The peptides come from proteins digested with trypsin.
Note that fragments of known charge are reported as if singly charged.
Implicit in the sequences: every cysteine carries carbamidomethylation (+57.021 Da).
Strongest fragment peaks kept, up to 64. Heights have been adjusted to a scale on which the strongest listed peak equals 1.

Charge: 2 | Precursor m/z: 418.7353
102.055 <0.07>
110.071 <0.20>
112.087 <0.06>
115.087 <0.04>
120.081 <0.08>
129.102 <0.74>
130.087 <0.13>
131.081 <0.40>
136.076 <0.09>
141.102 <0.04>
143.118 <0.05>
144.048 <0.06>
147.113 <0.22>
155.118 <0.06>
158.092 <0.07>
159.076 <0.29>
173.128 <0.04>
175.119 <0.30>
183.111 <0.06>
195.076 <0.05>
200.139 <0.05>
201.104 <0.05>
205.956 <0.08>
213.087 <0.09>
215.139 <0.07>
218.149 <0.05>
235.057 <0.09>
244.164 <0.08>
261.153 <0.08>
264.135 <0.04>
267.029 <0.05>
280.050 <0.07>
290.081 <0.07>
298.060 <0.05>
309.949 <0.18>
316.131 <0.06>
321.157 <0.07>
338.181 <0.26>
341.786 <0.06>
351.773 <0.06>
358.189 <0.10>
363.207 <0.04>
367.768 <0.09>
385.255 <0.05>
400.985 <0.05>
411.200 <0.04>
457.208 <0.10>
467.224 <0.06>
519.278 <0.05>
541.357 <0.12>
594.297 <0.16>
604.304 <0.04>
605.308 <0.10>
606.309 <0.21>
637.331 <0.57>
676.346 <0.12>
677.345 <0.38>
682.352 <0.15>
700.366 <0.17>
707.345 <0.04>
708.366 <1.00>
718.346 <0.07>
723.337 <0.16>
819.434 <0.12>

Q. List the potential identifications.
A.
1. KAGIEYR [firm]

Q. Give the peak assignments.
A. 708.366 (y(6)) | 637.331 (y(5)) | 175.119 (y(1)) | 338.181 (y(2)) | 136.076 (imm Y) | 321.157 (y(2)-NH3) | 102.055 (imm E) | 158.092 (y(1)-NH3) | 183.111 (b(2)-NH3) | 467.224 (y(3)) | 112.087 (imm R-NH3) | 200.139 (b(2))

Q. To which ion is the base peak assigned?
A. m/z 708.366 is assigned as y(6), that is, the last 6 residues (AGIEYR), charge 1+.